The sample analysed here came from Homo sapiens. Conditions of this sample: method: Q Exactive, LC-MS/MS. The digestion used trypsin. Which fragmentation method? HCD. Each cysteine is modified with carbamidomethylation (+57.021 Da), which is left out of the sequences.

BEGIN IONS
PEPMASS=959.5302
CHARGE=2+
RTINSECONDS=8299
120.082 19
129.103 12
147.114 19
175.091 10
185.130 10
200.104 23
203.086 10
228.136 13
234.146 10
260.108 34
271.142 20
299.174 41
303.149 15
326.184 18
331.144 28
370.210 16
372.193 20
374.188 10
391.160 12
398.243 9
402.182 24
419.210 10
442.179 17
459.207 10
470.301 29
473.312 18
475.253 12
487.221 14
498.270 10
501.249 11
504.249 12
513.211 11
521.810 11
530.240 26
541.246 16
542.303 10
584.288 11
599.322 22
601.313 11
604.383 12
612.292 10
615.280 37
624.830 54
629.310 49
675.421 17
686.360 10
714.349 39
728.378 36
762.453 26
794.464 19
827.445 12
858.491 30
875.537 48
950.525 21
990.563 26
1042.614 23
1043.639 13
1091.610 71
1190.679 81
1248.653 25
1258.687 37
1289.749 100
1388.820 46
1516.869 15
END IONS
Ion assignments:
147.11: y1 +K
234.15: y2 +S
604.38: y5 +TRL
675.42: y6 +A
762.45: y7 +S
875.54: y8 +L
990.56: y9 +D
1091.61: y10 +T
1190.68: y11 +V
1289.75: y12 +V
1388.82: y13 +V
1516.87: y14 +Q
794.46: y15 2+ +A
858.49: y17 2+ +GA
203.09: b2 +AM
260.11: b3 +G
331.14: b4 +A
402.18: b5 +A
530.24: b6 +Q
629.31: b7 +V
728.38: b8 +V
827.45: b9 +V
129.10: y1-H2O
513.21: b6-NH3
612.29: b7-NH3
175.09: a2
303.15: a4
374.19: a5
601.31: a7
950.53: prec-H2O 2+
200.10: int. AQ
228.14: int. QV
271.14: int. AAQ
299.17: int. AQV
370.21: int. AAQV
398.24: int. AQVV
Putative peptide: AMGAAQVVVTDLSATRLSK - 99%
Formula: C81H144N24O27S; Monoisotopic mass: 1917.0353 Da; Mass error: +5.5 ppm; Explained intensity: 64%; Cleavages seen: 15 of 18; Protein match: Sorbitol dehydrogenase (SORD, Q00796); Protein's organism: Homo sapiens